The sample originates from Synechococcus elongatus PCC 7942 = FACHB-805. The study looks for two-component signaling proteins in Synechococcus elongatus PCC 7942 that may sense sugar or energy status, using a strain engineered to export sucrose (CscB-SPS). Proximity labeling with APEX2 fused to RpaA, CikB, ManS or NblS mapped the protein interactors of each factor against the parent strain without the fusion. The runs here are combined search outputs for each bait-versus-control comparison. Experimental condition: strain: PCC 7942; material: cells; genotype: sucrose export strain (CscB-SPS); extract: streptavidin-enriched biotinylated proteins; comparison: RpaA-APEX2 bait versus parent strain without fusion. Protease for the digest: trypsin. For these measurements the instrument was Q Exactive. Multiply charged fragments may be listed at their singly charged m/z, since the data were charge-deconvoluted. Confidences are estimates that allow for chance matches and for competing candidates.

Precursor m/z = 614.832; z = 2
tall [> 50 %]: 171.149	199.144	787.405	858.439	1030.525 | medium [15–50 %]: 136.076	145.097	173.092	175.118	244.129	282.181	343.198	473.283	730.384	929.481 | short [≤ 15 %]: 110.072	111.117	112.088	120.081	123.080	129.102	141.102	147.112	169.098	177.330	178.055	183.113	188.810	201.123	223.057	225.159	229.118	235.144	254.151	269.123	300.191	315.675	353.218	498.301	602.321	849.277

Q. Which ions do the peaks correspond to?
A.
- 787.405: y8
- 171.149: a2
- 1030.525: y11
- 858.439: y9
- 199.144: b2
- 173.092: internal TA
- 929.481: y10
- 175.118: y1
- 145.097: internal TA-CO
- 282.181: b3-H2O
- 343.198: internal VTAA
- 244.129: internal TAA
- 473.283: y4
- 730.384: y7
- 201.123: internal VT
- 353.218: b4-H2O
- 602.321: y5
- 300.191: b3
- 183.113: internal VT-H2O
- 112.088: imm. R-NH3

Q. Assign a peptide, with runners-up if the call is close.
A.
#1 VVTAAGGAEGLQR - 0.90

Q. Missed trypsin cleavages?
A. There are none.

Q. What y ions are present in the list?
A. y1, y4, y5, y7, y8, y9, y10 and y11.

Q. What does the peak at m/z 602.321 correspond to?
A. At m/z 602.321: y5, corresponding to the last 5 residues (EGLQR), charge 1+.

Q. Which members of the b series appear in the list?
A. b2 and b3.